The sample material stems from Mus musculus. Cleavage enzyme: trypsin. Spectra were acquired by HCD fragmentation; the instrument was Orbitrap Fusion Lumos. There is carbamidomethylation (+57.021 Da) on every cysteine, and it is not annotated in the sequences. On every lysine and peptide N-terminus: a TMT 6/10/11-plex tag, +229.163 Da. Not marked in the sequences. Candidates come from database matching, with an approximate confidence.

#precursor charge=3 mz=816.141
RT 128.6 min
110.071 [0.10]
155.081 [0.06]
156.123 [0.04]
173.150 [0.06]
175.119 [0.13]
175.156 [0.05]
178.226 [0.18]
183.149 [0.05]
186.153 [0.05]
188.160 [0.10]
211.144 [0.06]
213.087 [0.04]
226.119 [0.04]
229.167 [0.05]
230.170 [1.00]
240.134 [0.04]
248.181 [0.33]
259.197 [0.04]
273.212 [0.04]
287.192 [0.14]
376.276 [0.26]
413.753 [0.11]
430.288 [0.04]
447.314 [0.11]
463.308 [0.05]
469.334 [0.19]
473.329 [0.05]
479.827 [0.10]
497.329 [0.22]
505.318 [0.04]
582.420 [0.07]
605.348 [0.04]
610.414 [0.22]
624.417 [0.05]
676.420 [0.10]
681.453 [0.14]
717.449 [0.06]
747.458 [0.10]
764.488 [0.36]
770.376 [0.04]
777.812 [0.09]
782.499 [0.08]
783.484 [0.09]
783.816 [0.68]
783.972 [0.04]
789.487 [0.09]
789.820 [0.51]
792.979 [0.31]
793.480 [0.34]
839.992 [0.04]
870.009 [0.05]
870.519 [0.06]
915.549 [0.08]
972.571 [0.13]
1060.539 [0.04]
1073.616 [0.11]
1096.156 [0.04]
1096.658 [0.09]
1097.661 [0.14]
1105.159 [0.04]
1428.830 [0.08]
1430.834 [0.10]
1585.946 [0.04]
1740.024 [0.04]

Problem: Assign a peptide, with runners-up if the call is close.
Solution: GPILAT[+79.9663]PGKTGPAATQAK 0.98

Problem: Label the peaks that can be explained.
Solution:
* 230.170 = tag ion
* 764.488 = b6-H3PO4
* 793.480 = y12++ isotope
* 792.979 = y12++
* 376.276 = y1
* 610.414 = b4
* 497.329 = b3
* 469.334 = a3
* 681.453 = b5
* 287.192 = b1
* 972.571 = y8
* 1073.616 = y9
* 447.314 = y2
* 676.420 = y4
* 747.458 = y5
* 783.484 = precursor-H3PO4+++
* 915.549 = y7
* 582.420 = a4
* 717.449 = b11-H3PO4++
* 870.009 = y14-H3PO4++
* 226.119 = int. GPA
* 259.197 = a1
* 783.972 = y12-H2O++
* 240.134 = int. PAA
* 430.288 = y2-NH3